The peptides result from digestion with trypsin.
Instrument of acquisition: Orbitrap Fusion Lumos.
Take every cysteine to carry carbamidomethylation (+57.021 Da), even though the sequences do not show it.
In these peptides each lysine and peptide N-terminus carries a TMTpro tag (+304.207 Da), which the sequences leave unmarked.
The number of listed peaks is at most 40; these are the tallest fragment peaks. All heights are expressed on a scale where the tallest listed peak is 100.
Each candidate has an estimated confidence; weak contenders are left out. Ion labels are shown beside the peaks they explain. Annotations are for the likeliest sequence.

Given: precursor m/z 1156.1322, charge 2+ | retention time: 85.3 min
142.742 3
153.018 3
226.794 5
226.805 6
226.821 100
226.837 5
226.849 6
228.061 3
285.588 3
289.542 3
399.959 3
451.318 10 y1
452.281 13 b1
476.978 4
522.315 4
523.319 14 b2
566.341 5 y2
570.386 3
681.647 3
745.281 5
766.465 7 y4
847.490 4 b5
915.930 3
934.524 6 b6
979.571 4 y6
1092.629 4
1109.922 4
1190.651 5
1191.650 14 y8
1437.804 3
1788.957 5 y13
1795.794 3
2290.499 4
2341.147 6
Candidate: FAPLNSWPDNVSLDK
Reliability: almost certain
Modified residues: only the fixed ones
Bond coverage: 9 of 14
Residues the ladder does not order: P3-N5, P8-D9, N10-V11, S12-L13